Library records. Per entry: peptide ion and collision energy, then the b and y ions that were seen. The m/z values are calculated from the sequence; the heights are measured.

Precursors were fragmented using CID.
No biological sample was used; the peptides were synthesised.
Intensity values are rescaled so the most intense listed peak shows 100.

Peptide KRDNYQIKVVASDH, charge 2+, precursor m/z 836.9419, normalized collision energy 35
285.203 <2> (b(2)+)
358.136 <2> (y(3)+)
400.230 <2> (b(3)+)
429.173 <5> (y(4)+)
434.748 <1> (y(8)++)
498.777 <1> (y(9)++)
514.273 <1> (b(4)+)
528.241 <8> (y(5)+)
573.325 <2> (b(9)++)
622.859 <4> (b(10)++)
627.310 <7> (y(6)+)
637.330 <1> (y(11)++)
658.378 <6> (b(11)++)
677.337 <1> (b(5)+)
694.844 <1> (y(12)++)
701.894 <4> (b(12)++)
755.405 <6> (y(7)+)
759.407 <100> (b(13)++)
772.894 <4> (y(13)++)
805.395 <13> (b(6)+)
868.489 <1> (y(8)+)
918.479 <6> (b(7)+)
996.547 <1> (y(9)+)
1046.574 <13> (b(8)+)
1145.643 <10> (b(9)+)
1159.611 <1> (y(10)+)
1244.711 <9> (b(10)+)
1273.654 <3> (y(11)+)
1315.748 <5> (b(11)+)
1388.680 <1> (y(12)+)
1402.780 <1> (b(12)+)
1517.807 <10> (b(13)+)

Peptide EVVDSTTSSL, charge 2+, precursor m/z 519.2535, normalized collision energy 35
219.134 <50> (y(2)+)
229.118 <22> (b(2)+)
306.166 <35> (y(3)+)
328.187 <20> (b(3)+)
407.214 <67> (y(4)+)
443.214 <18> (b(4)+)
508.261 <100> (y(5)+)
530.246 <37> (b(5)+)
595.293 <42> (y(6)+)
631.293 <58> (b(6)+)
710.320 <82> (y(7)+)
732.341 <47> (b(7)+)
809.389 <33> (y(8)+)
819.373 <62> (b(8)+)
906.405 <95> (b(9)+)
908.457 <2> (y(9)+)

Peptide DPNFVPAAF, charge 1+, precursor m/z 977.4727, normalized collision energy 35
308.160 <1> (y(3)+)
327.130 <1> (b(3)+)
405.213 <34> (y(4)+)
474.198 <16> (b(4)+)
504.282 <6> (y(5)+)
573.267 <100> (b(5)+)
651.350 <2> (y(6)+)
670.320 <1> (b(6)+)
741.357 <6> (b(7)+)
765.393 <2> (y(7)+)
812.394 <49> (b(8)+)
862.446 <1> (y(8)+)

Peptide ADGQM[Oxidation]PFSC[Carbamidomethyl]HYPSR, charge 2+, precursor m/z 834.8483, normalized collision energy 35
244.093 <1> (b(3)+)
262.151 <1> (y(2)+)
359.204 <26> (y(3)+)
372.151 <1> (b(4)+)
453.698 <1> (y(7)++)
519.187 <5> (b(5)+)
522.267 <16> (y(4)+)
527.232 <1> (y(8)++)
574.218 <1> (b(10)++)
575.759 <6> (y(9)++)
616.240 <1> (b(6)+)
649.276 <6> (y(10)++)
655.750 <1> (b(11)++)
659.326 <7> (y(5)+)
704.276 <1> (b(12)++)
713.306 <2> (y(11)++)
741.816 <100> (y(12)++)
763.308 <6> (b(7)+)
799.330 <3> (y(13)++)
819.357 <7> (y(6)+)
850.340 <1> (b(8)+)
906.389 <12> (y(7)+)
1010.371 <1> (b(9)+)
1053.457 <2> (y(8)+)
1147.430 <9> (b(10)+)
1150.510 <54> (y(9)+)
1297.545 <3> (y(10)+)
1310.493 <26> (b(11)+)
1407.546 <1> (b(12)+)
1482.625 <1> (y(12)+)
1494.578 <1> (b(13)+)

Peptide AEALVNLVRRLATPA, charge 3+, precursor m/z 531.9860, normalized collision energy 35
187.108 <4> (y(2)+)
201.087 <11> (b(2)+)
272.124 <5> (b(3)+)
288.155 <5> (y(3)+)
359.193 <1> (y(4)+)
385.208 <3> (b(4)+)
392.743 <1> (y(7)++)
442.277 <1> (y(8)++)
472.277 <1> (y(5)+)
483.790 <1> (b(9)++)
484.277 <2> (b(5)+)
555.841 <4> (y(10)++)
561.841 <1> (b(10)++)
598.320 <1> (b(6)+)
605.375 <16> (y(11)++)
618.383 <1> (b(11)++)
628.378 <1> (y(6)+)
653.901 <29> (b(12)++)
661.917 <16> (y(12)++)
697.436 <100> (y(13)++)
704.425 <22> (b(13)++)
711.404 <1> (b(7)+)
752.952 <2> (b(14)++)
761.957 <3> (y(14)++)
784.479 <1> (y(7)+)
810.472 <1> (b(8)+)
883.547 <1> (y(8)+)